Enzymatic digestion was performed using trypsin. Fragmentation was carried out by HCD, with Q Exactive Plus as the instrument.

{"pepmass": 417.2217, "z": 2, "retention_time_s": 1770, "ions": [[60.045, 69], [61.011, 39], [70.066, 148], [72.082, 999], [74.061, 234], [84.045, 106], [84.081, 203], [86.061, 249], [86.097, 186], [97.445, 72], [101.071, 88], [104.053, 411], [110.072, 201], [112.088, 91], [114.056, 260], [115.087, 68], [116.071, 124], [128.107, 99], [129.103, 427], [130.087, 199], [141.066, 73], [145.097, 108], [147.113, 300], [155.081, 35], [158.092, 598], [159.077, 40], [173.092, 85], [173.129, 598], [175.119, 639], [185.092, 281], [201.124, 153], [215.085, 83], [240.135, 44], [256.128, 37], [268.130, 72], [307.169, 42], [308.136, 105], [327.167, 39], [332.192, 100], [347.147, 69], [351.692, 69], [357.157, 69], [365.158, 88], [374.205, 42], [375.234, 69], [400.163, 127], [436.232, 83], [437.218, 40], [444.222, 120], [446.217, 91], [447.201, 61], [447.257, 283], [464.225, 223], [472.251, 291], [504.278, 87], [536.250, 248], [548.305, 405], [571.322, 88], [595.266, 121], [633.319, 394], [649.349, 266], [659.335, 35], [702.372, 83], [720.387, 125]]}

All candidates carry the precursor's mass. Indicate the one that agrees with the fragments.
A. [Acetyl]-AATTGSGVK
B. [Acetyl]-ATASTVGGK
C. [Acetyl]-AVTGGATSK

A = [Acetyl]-AATTGSGVK. Ion types: b and y; matched: 7 for A, 4 for B and 3 for C.

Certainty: very high
Labelled peaks:
y1 +K	147.113
y5	447.257
y6 +T	548.305
y7 +T	649.349
y8 +A	720.387
b1 +[Acetyl]-A	114.056
b2 +A	185.092
y1-18	129.103
y1-17	130.087
y8-18	702.372
y8-18(2+)	351.692
b3-18	268.130
a1	86.061
Imm-S	60.045
Imm-V	72.082
Imm-T	74.061
Imm-K-17	84.081